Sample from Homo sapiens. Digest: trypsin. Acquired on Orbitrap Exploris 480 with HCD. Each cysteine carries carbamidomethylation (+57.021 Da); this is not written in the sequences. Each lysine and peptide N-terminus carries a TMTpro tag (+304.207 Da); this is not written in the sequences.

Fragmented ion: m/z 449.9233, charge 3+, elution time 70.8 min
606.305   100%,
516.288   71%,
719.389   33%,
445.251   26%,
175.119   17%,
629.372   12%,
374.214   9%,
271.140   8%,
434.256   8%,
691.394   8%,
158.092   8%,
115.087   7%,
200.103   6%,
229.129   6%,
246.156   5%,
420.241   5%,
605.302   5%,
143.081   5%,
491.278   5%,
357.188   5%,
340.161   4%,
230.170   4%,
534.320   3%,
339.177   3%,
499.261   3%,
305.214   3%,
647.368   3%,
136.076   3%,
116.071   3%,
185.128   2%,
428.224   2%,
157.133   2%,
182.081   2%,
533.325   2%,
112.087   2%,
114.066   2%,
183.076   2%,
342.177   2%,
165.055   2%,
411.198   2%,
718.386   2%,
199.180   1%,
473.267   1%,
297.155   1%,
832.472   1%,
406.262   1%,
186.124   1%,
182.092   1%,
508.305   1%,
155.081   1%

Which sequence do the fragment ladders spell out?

Taking the precursor at m/z 449.9233 with its charge of 3+, we get a neutral mass of 1346.748 Da.

y-ion ladder, read starting at the C-terminus, from H2O plus a proton (19.018):
y1 175.119: +156.101 = R
y2 246.156: +71.037 = A
y3 374.214: +128.058 = Q
y4 445.251: +71.037 = A
y5 516.288: +71.037 = A
y6 629.372: +113.084 = L/I
MH+ exceeds the last y ion by 718.38, corresponding to residues not identified by this step

Starting from a proton (1.007), the b series reads from the N-terminus:
b1 434.256: +433.249 = E with the terminal +304.21
b2 491.278: +57.022 = G
b3 606.305: +115.027 = D
b4 719.389: +113.084 = L/I
b5 832.472: +113.083 = L/I

The spectrum is assigned to EGDLIAAQAR, calculated mass 1346.748 Da. These steps cannot tell L from I.

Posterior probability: 99%
Fragment annotation: 112.087: imm R-NH3, 115.087: internal AA-CO, 143.081: internal AA, 157.133: internal IA-CO, 158.092: y1-NH3, 175.119: y1, 185.128: internal IA, 200.103: internal AQ, 229.129: y2-NH3, 246.156: y2, 271.140: internal AAQ, 305.214: intact tag, 342.177: internal AAQA, 357.188: y3-NH3, 374.214: y3, 406.262: a1, 420.241: y8-H2O 2+, 428.224: y4-NH3, 434.256: b1, 445.251: y4, 473.267: b2-H2O, 491.278: b2, 499.261: y5-NH3, 516.288: y5, 606.305: b3, 629.372: y6, 691.394: a4, 719.389: b4, 832.472: b5